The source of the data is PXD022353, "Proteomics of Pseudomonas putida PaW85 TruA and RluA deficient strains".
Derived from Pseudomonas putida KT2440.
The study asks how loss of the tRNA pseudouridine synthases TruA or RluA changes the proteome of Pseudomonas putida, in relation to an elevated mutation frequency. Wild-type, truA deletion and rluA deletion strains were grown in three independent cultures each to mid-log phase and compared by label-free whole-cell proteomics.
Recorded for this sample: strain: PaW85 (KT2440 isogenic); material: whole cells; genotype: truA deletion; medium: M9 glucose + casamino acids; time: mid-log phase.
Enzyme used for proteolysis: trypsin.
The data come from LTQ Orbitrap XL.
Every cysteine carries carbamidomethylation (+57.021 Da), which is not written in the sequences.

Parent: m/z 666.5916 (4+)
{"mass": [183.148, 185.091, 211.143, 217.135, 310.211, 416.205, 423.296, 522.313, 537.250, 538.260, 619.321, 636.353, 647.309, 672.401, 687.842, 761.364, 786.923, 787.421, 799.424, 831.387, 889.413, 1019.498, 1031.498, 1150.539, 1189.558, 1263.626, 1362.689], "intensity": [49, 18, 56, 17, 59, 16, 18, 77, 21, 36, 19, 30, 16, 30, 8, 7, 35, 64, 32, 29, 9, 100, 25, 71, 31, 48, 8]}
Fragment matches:
- y4, 522.313
- y5 +N, 636.353
- y6 +Y, 799.424
- y8 +GY, 1019.498
- y9 +M, 1150.539
- y10 +L, 1263.626
- y11 +V, 1362.689
- y13++ +PI, 786.923
- b5, 647.309
- b6 +N, 761.364
- b7 +Q, 889.413
- y5-NH3, 619.321
- b9-H2O++, 537.250
- internal-PI-CO, 183.148
- internal-PI, 211.143
- internal-PIV, 310.211
- internal-PIVL, 423.296
- y13++ 13C, 787.421
ID: EFRVDNQTTPIVLMGYYNPIHR
How sure: high
Lower-ranked matches: none in contention
Explained intensity: 77%
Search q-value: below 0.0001
Protein's organism: Pseudomonas putida
Neutral mass: 2662.337 Da
Order taken from the database: E1-D5, P10-I11, G15-Y16, P19-R22